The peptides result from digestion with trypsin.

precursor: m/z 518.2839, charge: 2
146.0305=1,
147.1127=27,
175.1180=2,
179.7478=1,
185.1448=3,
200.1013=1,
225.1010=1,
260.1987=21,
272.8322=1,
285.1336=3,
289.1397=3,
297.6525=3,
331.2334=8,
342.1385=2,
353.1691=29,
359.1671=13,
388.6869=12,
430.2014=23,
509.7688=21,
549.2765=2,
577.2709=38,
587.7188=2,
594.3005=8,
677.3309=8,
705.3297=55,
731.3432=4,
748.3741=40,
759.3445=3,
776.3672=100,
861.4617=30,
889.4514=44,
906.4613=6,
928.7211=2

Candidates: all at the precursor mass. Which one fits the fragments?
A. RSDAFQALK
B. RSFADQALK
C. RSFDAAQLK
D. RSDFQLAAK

The answer is A.

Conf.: very high, 99%
Assignments:
m/z 147.11: y1+
m/z 200.10: internal QA
m/z 260.20: y2+
m/z 289.14: b5++
m/z 331.23: y3+
m/z 342.14: b3-NH3+
m/z 353.17: b6++
m/z 359.17: b3+
m/z 388.69: b7++
m/z 430.20: b4+
m/z 509.77: parent-NH3++
m/z 549.28: a5+
m/z 577.27: b5+
m/z 677.33: a6+
m/z 705.33: b6+
m/z 748.37: a7+
m/z 759.34: b7-NH3+
m/z 776.37: b7+
m/z 861.46: a8+
m/z 889.45: b8+